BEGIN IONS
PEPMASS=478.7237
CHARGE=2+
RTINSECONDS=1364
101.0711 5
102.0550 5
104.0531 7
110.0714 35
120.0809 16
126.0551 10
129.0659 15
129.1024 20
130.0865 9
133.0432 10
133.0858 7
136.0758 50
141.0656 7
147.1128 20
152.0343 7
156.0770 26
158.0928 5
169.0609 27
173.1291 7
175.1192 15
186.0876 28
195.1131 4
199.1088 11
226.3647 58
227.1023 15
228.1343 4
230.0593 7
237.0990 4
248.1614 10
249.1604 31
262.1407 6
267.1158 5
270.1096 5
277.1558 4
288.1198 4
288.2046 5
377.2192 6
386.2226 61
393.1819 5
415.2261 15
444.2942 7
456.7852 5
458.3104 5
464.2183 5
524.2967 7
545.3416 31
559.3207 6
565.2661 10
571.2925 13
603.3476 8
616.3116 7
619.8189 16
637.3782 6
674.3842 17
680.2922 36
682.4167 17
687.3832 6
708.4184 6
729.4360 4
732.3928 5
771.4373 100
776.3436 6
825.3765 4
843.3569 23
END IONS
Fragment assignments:
- imm(Y), 136.0758
- y6, 680.2922
- a2, 249.1604
- y7, 843.3569
- y1, 147.1128
- y1-H2O, 129.1024
- y5, 565.2661
- y1-NH3, 130.0865
- imm(M), 104.0531
- y2, 262.1407
- y3, 393.1819
- internal DTA-H2O, 270.1096
- y4, 464.2183
- b2, 277.1558
- internal DTA, 288.1198
Assignment: LYDTAMDK
Estimated confidence: secure
Elemental formula: C41H65N9O15S
Mass error: +0.8 ppm
Protein: Disks large homolog 5 (DLG5, Q8TDM6)
Residues: 302-309
Measured neutral mass: 955.433 Da

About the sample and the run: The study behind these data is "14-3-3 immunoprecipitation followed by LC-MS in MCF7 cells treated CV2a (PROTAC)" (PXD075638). Taxonomy: Homo sapiens. Conditions of this sample: strain: MCF7; material: cells; extract: pan-14-3-3 immunoprecipitation. The enzyme used for digestion was trypsin. The measurements used Orbitrap Exploris 480 as the mass spectrometer and HCD for fragmentation.